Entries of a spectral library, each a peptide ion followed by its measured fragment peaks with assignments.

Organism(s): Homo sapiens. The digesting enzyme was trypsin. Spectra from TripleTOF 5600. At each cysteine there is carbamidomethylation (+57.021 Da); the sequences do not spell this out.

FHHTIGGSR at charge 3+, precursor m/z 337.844
86.097[8] (L/I immonium)
110.072[5] (H immonium)
120.081[11] (F immonium)
175.118[3] (y1)
187.142[3]
187.154[1]
202.108[1]
227.113[1]
239.117[5] (int HT)
245.128[1] (y2-17)
245.147[2] (y5^2)
248.129[2]
257.142[2] (a2)
258.095[1]
258.109[1]
262.127[3] (b4^2)
262.145[2]
268.111[3]
275.129[5] (int HH)
282.655[4]
285.133[6] (b2)
295.668[9] (y6^2)
303.119[1]
304.672[19]
305.183[3]
309.668[2] (b5-18^2)
318.668[5] (b5^2)
319.170[8] (y3)
323.166[2]
331.843[10] (precursor-18^3)
341.161[3]
347.183[1] (b6^2)
348.180[1]
355.195[3] (y7-18^2)
358.194[1] (y4-18)
359.170[3] (y4-17)
359.182[2]
360.145[3]
364.200[4] (y7^2)
376.198[100] (y4)
377.178[1]
386.166[1]
404.163[4]
404.186[8] (b3-18)
422.183[9]
422.204[10] (b3)
423.724[7] (y8-18^2)
432.732[10] (y8^2)
443.261[2]
479.199[1]
479.231[3]
489.284[10] (y5)
505.237[9] (b4-18)
523.233[9] (b4)
523.251[15]
572.323[2] (y6-18)
590.314[3]
590.334[6] (y6)
727.374[1]
727.391[2] (y7)
727.419[1]
Reliability: almost certain